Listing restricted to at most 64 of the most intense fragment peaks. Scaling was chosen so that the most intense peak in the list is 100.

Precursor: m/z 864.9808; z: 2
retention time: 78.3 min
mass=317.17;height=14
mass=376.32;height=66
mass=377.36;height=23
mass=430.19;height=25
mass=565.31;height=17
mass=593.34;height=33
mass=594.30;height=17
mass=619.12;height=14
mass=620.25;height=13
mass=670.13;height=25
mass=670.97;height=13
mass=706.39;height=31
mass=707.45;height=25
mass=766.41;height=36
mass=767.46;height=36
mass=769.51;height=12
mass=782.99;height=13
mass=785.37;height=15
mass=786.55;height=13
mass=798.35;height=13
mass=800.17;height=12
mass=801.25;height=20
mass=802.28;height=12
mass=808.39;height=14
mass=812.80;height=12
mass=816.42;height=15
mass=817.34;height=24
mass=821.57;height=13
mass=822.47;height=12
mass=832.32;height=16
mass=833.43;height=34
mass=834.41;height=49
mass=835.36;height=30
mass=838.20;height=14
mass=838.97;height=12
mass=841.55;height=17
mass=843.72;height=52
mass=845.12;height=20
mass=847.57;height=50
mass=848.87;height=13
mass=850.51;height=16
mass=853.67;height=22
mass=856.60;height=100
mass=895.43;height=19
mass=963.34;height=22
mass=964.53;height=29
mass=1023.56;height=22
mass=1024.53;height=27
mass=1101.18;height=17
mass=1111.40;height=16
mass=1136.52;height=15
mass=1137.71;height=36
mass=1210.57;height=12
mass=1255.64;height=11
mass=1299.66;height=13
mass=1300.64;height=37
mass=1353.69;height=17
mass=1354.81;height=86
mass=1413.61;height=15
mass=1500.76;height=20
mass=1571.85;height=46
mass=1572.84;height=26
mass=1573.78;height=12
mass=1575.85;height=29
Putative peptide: [+229.1629]-SIYLQEFQDK[+229.1629] (0.99)
Formula: C74[13C]8H127N15[15N]2O23; Calculated monoisotopic mass: 1727.9500 Da; Error: -1.7 ppm; Matched intensity: 28%; Protein: Src kinase-associated phosphoprotein 2 (SKAP2, O75563); Residues: 57-66; Stretches of unproven order: F7-D9
Peak identities: b1 at 317.17; y1 at 376.32; y1 isotope at 377.36; b2 at 430.19; a3 at 565.31; b3 at 593.34; b3 isotope at 594.30; b4 at 706.39; y4 at 766.41; b5-H2O at 816.42; b5 at 834.41; b5 isotope at 835.36; y5 at 895.43; y6 at 1023.56; y7 at 1136.52; y8 at 1299.66; b9 at 1353.69

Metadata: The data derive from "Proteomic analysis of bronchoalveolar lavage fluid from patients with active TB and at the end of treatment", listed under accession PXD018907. Derived from Homo sapiens. Experimental condition: material: bronchoalveolar lavage fluid supernatant; mixed groups: active TB pretreatment and end of treatment in one TMT set; extract: albumin and IgG depleted, C18 StageTip fractionated peptides; fraction: fraction 5. Digestion was done with trypsin. Acquisition details: instrument Orbitrap Fusion Lumos, fragmentation CID. Fragment masses are of low resolution, good to about 0.5 m/z.